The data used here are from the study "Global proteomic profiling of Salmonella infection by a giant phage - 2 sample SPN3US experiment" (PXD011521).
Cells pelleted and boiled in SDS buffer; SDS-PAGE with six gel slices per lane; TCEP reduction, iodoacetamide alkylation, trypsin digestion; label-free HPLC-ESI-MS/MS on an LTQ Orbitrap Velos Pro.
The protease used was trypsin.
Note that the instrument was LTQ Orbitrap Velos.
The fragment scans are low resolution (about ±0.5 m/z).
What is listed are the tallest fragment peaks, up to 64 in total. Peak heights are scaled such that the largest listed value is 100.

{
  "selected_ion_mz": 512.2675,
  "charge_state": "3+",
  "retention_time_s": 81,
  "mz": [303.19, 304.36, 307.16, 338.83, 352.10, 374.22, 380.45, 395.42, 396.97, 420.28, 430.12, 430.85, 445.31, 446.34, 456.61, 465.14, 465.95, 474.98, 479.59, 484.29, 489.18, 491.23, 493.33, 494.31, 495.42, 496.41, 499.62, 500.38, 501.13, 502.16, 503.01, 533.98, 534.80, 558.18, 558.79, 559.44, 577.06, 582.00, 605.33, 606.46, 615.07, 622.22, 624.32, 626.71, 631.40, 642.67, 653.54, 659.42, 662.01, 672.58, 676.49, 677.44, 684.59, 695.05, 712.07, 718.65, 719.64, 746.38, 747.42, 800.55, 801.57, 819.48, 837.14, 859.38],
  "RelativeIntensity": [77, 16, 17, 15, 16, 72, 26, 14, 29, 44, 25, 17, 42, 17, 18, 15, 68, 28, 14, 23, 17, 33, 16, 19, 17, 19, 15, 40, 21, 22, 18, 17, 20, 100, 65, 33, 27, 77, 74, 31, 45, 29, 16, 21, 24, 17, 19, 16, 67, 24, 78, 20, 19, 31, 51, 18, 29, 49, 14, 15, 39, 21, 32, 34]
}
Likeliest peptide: IVGFDVDLANALC[Carbamidomethyl]K - 99%
Modifications: carbamidomethylation on C13
Chemical formula: C68H111N17O21S
Theoretical neutral mass: 1533.7861 Da
Precursor error: -3.5 ppm
Cleavages seen: 9 of 13
Measured neutral mass: 1533.781 Da
Assignments:
y2: 307.16
y3: 420.28
y4: 491.23
y5: 605.33
y5^2: 303.19
y6: 676.49
y6^2: 338.83
y7^2: 395.42
y12^2: 662.01
b6: 631.40
b7: 746.38
b8: 859.38
b9^2: 465.95
b11^2: 558.18
b12^2: 615.07
b13^2: 695.05
y5 iso1: 606.46
y6 iso1: 677.44
b7 iso1: 747.42